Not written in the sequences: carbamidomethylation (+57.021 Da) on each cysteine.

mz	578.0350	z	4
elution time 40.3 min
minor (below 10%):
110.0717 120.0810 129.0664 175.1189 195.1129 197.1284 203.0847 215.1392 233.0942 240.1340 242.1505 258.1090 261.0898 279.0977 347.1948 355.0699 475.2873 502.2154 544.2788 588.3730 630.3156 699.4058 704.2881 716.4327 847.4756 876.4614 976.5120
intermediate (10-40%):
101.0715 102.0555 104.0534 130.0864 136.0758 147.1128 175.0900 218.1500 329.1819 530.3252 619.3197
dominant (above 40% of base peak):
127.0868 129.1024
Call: AMKDEEKMELQEMQLKEAK, probability 50%; else AMKDEEKMEIQEMQLKEAK, probability 50%
Mass alone cannot separate the I and L versions.
Measured neutral mass: 2308.111 Da
Ion assignments (first sequence):
* 101.0715 = immonium Q
* 102.0555 = immonium E
* 104.0534 = immonium M
* 129.1024 = y1-H2O
* 130.0864 = y1-NH3
* 147.1128 = y1
* 175.0900 = a2
* 203.0847 = b2
* 218.1500 = y2
* 329.1819 = y3-H2O
* 347.1948 = y3
* 475.2873 = y4
* 502.2154 = int. KDEE
* 544.2788 = y9-NH3++
* 588.3730 = y5
* 699.4058 = y6-NH3
* 704.2881 = b6
* 716.4327 = y6
* 847.4756 = y7
* 976.5120 = y8

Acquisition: Organism: Homo sapiens. Conditions of this sample: material: peripheral blood mononuclear cells; treatment: inflammatory stimulation; extract: nuclear proteins; method: Q Exactive LC-MS/MS. Enzyme: trypsin. The method of fragmentation was HCD.